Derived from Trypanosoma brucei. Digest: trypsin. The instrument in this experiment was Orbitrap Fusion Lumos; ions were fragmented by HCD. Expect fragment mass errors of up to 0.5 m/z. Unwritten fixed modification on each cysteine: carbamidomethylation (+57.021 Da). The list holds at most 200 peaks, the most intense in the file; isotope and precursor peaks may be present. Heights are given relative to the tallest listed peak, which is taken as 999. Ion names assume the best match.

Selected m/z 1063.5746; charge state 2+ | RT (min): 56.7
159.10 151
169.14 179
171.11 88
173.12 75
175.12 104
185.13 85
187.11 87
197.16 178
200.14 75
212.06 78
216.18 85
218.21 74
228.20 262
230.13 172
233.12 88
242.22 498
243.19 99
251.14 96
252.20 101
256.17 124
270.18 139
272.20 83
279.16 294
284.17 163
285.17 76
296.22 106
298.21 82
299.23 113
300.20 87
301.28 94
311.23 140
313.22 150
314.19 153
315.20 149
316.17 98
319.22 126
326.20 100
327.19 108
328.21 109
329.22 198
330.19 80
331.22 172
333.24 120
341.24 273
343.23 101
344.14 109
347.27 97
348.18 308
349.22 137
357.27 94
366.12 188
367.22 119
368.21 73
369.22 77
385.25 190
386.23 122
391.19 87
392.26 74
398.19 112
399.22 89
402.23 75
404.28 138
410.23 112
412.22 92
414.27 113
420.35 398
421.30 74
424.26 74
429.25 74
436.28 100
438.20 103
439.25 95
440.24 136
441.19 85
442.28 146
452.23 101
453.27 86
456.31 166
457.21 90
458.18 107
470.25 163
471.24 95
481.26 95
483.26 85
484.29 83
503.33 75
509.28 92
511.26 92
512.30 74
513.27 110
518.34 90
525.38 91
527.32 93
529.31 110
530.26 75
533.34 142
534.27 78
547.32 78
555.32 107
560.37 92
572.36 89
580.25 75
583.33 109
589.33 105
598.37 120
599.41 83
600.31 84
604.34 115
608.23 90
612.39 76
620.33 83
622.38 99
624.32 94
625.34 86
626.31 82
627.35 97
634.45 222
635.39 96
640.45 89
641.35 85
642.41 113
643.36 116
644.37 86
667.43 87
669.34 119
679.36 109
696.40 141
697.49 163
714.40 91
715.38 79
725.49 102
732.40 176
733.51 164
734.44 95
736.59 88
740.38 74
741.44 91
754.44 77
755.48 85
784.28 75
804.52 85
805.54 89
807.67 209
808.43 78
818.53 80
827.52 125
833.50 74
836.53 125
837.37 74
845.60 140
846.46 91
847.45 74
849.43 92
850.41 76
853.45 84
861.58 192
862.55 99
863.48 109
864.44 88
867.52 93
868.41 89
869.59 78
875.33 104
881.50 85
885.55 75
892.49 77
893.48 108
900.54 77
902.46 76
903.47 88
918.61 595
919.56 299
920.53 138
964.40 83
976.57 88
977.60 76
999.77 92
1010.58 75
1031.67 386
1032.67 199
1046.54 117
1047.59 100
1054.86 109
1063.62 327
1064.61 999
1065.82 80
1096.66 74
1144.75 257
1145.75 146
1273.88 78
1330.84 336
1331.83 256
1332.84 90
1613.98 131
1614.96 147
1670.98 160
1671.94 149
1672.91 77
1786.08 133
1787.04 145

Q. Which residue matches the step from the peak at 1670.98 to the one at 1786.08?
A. Measured gap 115.10 versus residue mass 115.03: a match to aspartate (D).

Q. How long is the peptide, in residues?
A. It contains 23 residues.

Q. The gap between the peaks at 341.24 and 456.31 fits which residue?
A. It works out to 115.07, which fits aspartate (D) (residue mass 115.03).

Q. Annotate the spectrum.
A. 218.21 y2, 242.22 b3, 301.28 y3-H2O, 319.22 y3, 341.24 b4, 420.35 y4, 421.30 y4 13C, 456.31 b5, 513.27 b6, 533.34 y5, 634.45 y6, 635.39 y6 13C, 667.43 b8, 733.51 y7, 734.44 y7 13C, 804.52 y8, 807.67 y17++, 853.45 b10, 861.58 y9, 862.55 y9 13C, 900.54 y10-H2O, 918.61 y10, 919.56 y10 13C, 1031.67 y11, 1032.67 y11 13C, 1054.86 prec-H2O++, 1144.75 y12, 1145.75 y12 13C, 1273.88 y13, 1330.84 y14, 1331.83 y14 13C, 1613.98 y17, 1614.96 y17 13C, 1670.98 y18, 1671.94 y18 13C, 1786.08 y19, 1787.04 y19 13C

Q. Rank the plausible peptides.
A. AAVVDGPGEGELLGGAVTITTAK
Certainty: 99%
Lower-ranked matches: -